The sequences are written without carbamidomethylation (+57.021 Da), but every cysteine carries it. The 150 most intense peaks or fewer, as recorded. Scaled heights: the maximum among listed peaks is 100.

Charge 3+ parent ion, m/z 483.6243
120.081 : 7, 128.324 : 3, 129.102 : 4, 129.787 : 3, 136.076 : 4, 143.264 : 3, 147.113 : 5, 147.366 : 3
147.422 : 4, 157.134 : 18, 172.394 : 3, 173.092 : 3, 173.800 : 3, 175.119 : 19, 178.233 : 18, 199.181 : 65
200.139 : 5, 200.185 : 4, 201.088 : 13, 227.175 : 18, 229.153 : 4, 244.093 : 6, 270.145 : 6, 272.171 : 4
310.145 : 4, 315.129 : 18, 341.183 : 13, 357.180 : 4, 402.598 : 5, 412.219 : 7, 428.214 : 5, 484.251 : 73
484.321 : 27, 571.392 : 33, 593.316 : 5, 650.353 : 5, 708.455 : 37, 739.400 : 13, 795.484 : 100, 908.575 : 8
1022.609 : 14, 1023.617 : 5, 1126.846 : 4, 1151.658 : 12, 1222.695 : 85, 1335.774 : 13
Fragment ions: y1+ +R 175.119 | y5+ 571.392 | y6+ +H 708.455 | y7+ +S 795.484 | y8+ +I 908.575 | y9+ +N 1022.609 | y10+ +E 1151.658 | y11+ +A 1222.695 | y12+ +L 1335.774 | b2+ +LL 227.175 | a2+ 199.181 | int(AE-CO) 173.092 | int(AE) 201.088 | int(EN) 244.093 | int(AEN) 315.129 | int(ENI) 357.180 | int(LAEN) 428.214 | a2+ isotope 200.185 | y9+ isotope 1023.617
Peptide call: LLAENISHGLLLR
Estimated confidence: 0.99
Theoretical neutral mass: 1447.8511 Da
Precursor error: -0.0 ppm
Matched intensity: 64%
Bond coverage: 9 of 12
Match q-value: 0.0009
Measured neutral mass: 1447.851 Da
Order not shown by the fragments: G9-L12

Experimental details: The study's record names Spodoptera frugiperda and Trichoplusia ni. Sample details: strain: High Five; material: cells; extract: tryptic peptides, high pH reversed-phase prefractionated; method: MaxQuant Andromeda peak list, HCD FTMS. Digestion of the proteins employed trypsin. Fragment peaks have been charge-reduced to 1+ wherever their charge could be determined.